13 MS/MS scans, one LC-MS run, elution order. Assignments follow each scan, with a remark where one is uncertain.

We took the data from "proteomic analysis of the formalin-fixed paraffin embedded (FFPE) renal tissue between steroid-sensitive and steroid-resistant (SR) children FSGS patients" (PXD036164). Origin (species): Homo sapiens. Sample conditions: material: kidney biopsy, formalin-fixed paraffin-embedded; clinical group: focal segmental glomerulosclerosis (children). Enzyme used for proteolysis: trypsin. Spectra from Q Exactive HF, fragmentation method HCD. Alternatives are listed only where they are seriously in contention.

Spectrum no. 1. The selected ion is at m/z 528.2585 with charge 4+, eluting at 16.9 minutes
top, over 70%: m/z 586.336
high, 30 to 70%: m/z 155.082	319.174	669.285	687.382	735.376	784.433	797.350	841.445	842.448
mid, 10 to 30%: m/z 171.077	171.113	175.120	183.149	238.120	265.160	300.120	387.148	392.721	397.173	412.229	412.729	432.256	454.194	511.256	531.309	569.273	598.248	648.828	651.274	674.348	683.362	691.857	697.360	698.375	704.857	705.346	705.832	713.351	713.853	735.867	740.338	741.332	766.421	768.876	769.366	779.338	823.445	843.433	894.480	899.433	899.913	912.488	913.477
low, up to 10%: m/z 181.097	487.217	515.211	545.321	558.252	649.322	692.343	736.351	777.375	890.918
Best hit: AAGIDEQENWHEGK(me)ENIR
Confidence: very low, 20%
Close rivals: AAGIDEQENWHE(me)GKENIR (very low, 5%); AAGIDEQENWHEGKE(me)NIR (very low, 5%)
Annotation (top candidate): 175.120 [y1], 648.828 [y10 2+], 713.351 [y11 2+], 777.375 [y12 2+], 841.445 [y7-H2O], 842.448 [y7-NH3], 768.876 [y12-NH3 2+], 713.853 [y11 2+ 13C]

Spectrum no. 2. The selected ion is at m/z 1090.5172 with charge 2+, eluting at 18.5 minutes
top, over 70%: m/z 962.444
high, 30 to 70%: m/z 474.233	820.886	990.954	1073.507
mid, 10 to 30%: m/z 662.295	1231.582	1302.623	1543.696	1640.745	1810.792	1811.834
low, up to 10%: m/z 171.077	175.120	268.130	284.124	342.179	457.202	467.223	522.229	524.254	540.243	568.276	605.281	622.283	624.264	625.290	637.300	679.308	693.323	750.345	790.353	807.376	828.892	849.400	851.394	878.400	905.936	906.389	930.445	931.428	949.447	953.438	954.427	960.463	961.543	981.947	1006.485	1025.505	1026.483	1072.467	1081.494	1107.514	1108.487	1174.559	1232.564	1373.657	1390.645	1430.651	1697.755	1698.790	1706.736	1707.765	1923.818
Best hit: GAAGP(ox)P(ox)GPP(ox)GAAGTP(ox)GLQGMP(ox)GER
Confidence: moderate, 75%
Annotation: 175.120 [y1], 474.233 [y4], 605.281 [y5], 662.295 [y6], 790.353 [y7], 960.463 [y9], 1073.507 [y10], 1174.559 [y11], 1231.582 [y12], 1302.623 [y13], 1373.657 [y14], 1430.651 [y15], 1543.696 [y16], 1640.745 [y17], 820.886 [y17 2+], 849.400 [y18 2+], 905.936 [y19 2+], 962.444 [y20 2+], 990.954 [y21 2+], 1026.483 [y22 2+], 540.243 [b7], 637.300 [b8], 750.345 [b9], 807.376 [b10], 878.400 [b11], 949.447 [b12], 1107.514 [b14], 1390.645 [b17], 457.202 [y4-NH3], 953.438 [y20-H2O 2+], 981.947 [y21-H2O 2+], 522.229 [b7-H2O], 931.428 [b12-H2O], 1081.494 [parent-H2O 2+], 171.077 [int(GP(ox))], 268.130 [int(P(ox)GP)], 284.124 [int(GP(ox)P(ox))]

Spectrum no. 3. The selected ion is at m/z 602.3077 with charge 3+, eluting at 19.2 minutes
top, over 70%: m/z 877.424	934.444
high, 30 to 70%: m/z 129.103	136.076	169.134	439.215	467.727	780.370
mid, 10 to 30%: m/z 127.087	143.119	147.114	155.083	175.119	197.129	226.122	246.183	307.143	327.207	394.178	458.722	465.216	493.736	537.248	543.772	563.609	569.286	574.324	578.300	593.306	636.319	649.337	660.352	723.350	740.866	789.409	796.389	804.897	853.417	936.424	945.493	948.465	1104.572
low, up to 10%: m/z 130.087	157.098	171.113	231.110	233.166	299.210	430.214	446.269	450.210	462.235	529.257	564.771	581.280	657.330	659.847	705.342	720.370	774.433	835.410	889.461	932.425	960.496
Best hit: VPQATK(me)AEMDAAIASC(cam)K
Confidence: low, 60%
Close rivals: VPQATKAE(me)MDAAIASC(cam)K (very low, 20%)
Annotation (top candidate): 147.114 [y1], 307.143 [y2], 394.178 [y3], 465.216 [y4], 578.300 [y5], 649.337 [y6], 720.370 [y7], 835.410 [y8], 705.342 [y13 2+], 740.866 [y14 2+], 804.897 [y15 2+], 853.417 [y16 2+], 569.286 [y16 3+], 197.129 [b2], 129.103 [y1-H2O], 130.087 [y1-NH3], 796.389 [y15-NH3 2+], 169.134 [a2], 327.207 [int(AAIA)]

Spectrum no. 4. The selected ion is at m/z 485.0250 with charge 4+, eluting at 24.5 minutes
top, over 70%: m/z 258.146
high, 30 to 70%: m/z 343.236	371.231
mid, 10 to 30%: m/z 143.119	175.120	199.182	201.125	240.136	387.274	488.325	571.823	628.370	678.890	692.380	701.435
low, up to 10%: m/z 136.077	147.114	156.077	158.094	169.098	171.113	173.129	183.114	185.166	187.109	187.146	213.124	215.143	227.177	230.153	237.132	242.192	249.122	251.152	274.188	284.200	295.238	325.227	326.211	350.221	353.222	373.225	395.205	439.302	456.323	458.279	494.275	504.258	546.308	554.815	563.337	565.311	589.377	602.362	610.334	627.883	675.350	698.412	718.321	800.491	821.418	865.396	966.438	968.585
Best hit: LVHLQK(me)WDGQETTLVR
Confidence: very low, 30%
Close rivals: LVHLQKWD(me)GQETTLVR (very low, 10%)
Annotation (top candidate): 175.120 [y1], 274.188 [y2], 387.274 [y3], 488.325 [y4], 589.377 [y5], 350.221 [b3], 546.308 [b9 2+], 610.334 [b10 2+], 158.094 [y1-NH3], 185.166 [a2]

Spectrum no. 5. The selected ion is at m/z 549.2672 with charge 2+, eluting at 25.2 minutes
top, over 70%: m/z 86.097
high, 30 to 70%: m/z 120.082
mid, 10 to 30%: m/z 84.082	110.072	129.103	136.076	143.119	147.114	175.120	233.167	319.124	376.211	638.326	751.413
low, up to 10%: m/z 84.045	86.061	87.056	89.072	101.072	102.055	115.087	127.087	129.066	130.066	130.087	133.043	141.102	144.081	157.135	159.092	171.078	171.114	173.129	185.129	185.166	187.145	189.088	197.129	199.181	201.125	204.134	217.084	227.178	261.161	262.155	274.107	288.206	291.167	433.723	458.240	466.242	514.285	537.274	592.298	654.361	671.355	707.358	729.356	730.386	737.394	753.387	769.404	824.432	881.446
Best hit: TDGSVTASGFR
Confidence: high, 90%
Molecular formula: C45H72N14O18 | Calculated mass: 1096.5149 Da | Precursor mass error: +4.5 ppm | Peptide ends: one end was not made by the enzyme
Annotation: 175.120 [y1], 466.242 [y4], 537.274 [y5], 638.326 [y6], 737.394 [y7], 824.432 [y8], 881.446 [y9], 217.084 [b2], 274.107 [b3], 189.088 [a2], 120.082 [Imm-F]

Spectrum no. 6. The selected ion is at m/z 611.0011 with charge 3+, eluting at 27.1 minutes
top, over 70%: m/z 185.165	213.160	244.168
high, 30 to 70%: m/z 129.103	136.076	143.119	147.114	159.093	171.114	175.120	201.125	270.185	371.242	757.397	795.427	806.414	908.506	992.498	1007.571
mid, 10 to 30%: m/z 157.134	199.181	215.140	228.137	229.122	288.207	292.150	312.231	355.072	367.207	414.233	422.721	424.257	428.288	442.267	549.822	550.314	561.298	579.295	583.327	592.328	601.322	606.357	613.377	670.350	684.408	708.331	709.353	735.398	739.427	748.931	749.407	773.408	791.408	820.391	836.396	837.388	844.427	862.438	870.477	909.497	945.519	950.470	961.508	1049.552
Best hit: H(cam)PAVVETAVISSPDPVR
Confidence: low, 45%
Close rivals: (cam)-HPAVVETAVISSPDPVR (very low, 15%); HPAVVE(cam)TAVISSPDPVR (very low, 10%)
Annotation (top candidate): 175.120 [y1], 371.242 [y3], 583.327 [y5], 670.350 [y6], 757.397 [y7], 870.477 [y8], 791.408 [b7], 862.438 [b8], 961.508 [b9], 773.408 [b7-H2O], 844.427 [b8-H2O], 422.721 [b8-H2O 2+]

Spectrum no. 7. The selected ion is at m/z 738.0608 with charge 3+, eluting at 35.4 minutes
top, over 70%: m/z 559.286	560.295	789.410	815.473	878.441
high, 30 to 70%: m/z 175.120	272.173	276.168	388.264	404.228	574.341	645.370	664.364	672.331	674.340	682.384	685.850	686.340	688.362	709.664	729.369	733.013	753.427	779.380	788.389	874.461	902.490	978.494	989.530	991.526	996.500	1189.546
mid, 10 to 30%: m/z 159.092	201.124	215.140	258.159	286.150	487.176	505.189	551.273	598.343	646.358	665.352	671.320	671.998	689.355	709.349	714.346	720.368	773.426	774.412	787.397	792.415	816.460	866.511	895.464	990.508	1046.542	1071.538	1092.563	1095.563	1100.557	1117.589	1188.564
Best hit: unassigned

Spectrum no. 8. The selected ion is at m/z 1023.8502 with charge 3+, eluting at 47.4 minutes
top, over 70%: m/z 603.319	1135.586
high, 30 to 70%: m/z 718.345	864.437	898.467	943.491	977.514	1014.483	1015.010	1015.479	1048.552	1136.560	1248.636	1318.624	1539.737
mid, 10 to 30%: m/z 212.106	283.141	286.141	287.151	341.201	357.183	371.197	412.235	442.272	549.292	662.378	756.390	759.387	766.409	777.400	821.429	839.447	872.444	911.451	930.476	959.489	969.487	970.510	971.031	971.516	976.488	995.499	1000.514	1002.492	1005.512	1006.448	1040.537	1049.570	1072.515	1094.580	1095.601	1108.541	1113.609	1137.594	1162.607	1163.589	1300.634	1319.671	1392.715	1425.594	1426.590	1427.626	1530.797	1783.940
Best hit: VADALTNAVAHVDDM(ox)PNALSALSDLHAH(cam)K
Confidence: moderate, 70%
Annotation: 412.235 [y3], 549.292 [y4], 662.378 [y5], 777.400 [y6], 864.437 [y7], 977.514 [y8], 1048.552 [y9], 1135.586 [y10], 1530.797 [y14], 1072.515 [y19 2+], 1300.634 [y24 2+], 1392.715 [y26 2+], 286.141 [b3], 357.183 [b4], 756.390 [b8], 1162.607 [b12], 1539.737 [b15], 759.387 [y6-H2O], 959.489 [y8-H2O], 1002.492 [b20-H2O 2+], 283.141 [int(PNA)], 371.197 [int(ADAL)]

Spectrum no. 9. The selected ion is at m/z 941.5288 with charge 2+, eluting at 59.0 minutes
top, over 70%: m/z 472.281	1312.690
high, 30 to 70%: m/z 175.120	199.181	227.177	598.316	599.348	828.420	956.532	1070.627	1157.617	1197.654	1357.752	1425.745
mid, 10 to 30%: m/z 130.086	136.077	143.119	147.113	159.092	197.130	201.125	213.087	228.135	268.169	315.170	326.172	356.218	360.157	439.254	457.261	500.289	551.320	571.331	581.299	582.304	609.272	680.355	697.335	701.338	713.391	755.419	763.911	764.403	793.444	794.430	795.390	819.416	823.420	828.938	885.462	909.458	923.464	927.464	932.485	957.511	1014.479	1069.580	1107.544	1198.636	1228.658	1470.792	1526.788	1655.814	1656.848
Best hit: LLETIDQLYLEYAK(me)R
Confidence: high, 85%
Molecular formula: C87H140N20O26 | Calculated mass: 1881.0248 Da | Precursor mass error: +9.7 ppm
Annotation: 175.120 [y1], 551.320 [y4], 793.444 [y6], 956.532 [y7], 1197.654 [y9], 1312.690 [y10], 713.391 [y11 2+], 763.911 [y12 2+], 828.420 [y13 2+], 227.177 [b2], 356.218 [b3], 457.261 [b4], 819.416 [y13-H2O 2+], 439.254 [b4-H2O], 199.181 [a2], 136.077 [Imm-Y]

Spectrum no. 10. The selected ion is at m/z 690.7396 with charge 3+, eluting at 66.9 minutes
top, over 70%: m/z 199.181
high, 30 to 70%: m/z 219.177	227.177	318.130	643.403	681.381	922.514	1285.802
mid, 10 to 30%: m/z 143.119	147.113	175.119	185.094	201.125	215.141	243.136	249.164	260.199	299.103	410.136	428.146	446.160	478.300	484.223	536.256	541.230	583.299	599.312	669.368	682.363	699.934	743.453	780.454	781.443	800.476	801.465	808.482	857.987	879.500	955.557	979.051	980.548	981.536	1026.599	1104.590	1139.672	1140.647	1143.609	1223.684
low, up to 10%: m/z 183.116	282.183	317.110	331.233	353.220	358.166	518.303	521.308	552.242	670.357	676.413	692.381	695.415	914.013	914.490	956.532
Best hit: ILEDNSIPQVK(me)DIIFAIK
Confidence: moderate, 65%
Close rivals: ILEDNSIPQVKD(me)IIFAIK (very low, 20%)
Annotation (top candidate): 147.113 [y1], 260.199 [y2], 331.233 [y3], 478.300 [y4], 1285.802 [y11], 643.403 [y11 2+], 699.934 [y12 2+], 743.453 [y13 2+], 800.476 [y14 2+], 857.987 [y15 2+], 922.514 [y16 2+], 979.051 [y17 2+], 227.177 [b2], 914.013 [y16-NH3 2+], 199.181 [a2], 317.110 [int(DNS)]

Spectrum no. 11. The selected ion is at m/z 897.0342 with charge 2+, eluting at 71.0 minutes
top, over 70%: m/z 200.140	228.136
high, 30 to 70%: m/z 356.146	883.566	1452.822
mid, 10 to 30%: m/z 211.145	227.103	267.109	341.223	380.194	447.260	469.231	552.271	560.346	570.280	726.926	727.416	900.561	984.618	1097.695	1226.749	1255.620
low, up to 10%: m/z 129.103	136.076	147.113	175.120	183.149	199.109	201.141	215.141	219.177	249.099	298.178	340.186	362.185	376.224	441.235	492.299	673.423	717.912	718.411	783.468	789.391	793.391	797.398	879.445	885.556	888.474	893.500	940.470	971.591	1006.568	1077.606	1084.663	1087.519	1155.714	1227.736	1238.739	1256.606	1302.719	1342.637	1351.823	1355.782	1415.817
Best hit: (cam)-GLLPEELTPLILATQK
Confidence: moderate, 65%
Annotation: 147.113 [y1], 376.224 [y3], 447.260 [y4], 560.346 [y5], 673.423 [y6], 883.566 [y8], 984.618 [y9], 1097.695 [y10], 1226.749 [y11], 1355.782 [y12], 1452.822 [y13], 726.926 [y13 2+], 783.468 [y14 2+], 228.136 [b2], 341.223 [b3], 129.103 [y1-H2O], 717.912 [y13-H2O 2+], 718.411 [y13-NH3 2+], 200.140 [a2], 183.149 [int(LP-CO)], 199.109 [int(TP)], 211.145 [int(LP)], 215.141 [int(LT)], 227.103 [int(PE)], 356.146 [int(PEE)], 441.235 [int(ELTP)], 469.231 [int(LPEE)], 570.280 [int(PEELT)]

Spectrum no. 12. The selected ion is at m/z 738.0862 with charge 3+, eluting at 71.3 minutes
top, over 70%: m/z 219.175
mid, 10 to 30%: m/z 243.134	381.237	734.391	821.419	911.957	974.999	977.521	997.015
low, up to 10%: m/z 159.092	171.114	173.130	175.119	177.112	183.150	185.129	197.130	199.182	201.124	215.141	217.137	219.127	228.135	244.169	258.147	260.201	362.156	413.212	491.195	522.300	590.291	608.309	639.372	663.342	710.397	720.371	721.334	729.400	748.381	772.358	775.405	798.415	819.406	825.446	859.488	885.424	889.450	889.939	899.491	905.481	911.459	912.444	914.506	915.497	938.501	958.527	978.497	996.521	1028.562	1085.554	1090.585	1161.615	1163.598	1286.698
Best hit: LEVAPISDIIAIK(fo)SPDTFVR
Confidence: high, 90%
Molecular formula: C101H166N24O31 | Calculated mass: 2211.2151 Da | Precursor mass error: +9.8 ppm
Annotation: 175.119 [y1], 522.300 [y4], 734.391 [y6], 821.419 [y7], 977.521 [y8], 1090.585 [y9], 1161.615 [y10], 243.134 [b2], 710.397 [b7], 825.446 [b8], 938.501 [b9], 215.141 [a2]

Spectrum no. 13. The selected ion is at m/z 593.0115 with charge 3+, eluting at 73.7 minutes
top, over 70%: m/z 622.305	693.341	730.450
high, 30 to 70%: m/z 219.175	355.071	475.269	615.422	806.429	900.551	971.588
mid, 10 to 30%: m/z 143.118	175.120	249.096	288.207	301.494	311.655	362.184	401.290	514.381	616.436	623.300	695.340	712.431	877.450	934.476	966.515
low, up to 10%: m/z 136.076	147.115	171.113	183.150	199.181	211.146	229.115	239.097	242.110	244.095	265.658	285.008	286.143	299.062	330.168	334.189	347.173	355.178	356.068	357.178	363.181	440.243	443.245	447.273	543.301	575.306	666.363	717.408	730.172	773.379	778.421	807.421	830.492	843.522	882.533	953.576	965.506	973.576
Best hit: E(-h2o)HLLM(ox)ALAGIDTLLIR
Confidence: moderate, 75%
Close rivals: HE(-h2o)LLM(ox)ALAGIDTLLIR (very low, 10%)
Annotation (top candidate): 175.120 [y1], 288.207 [y2], 401.290 [y3], 514.381 [y4], 615.422 [y5], 730.450 [y6], 843.522 [y7], 900.551 [y8], 971.588 [y9], 249.096 [b2], 362.184 [b3], 475.269 [b4], 622.305 [b5], 311.655 [b5 2+], 693.341 [b6], 347.173 [b6 2+], 806.429 [b7], 877.450 [b8], 934.476 [b9], 712.431 [y6-H2O], 882.533 [y8-H2O], 953.576 [y9-H2O], 334.189 [a3], 447.273 [a4], 143.118 [int(GI-CO)], 171.113 [int(GI)], 286.143 [int(GID)], 330.168 [int(IDT)], 357.178 [int(AGID)]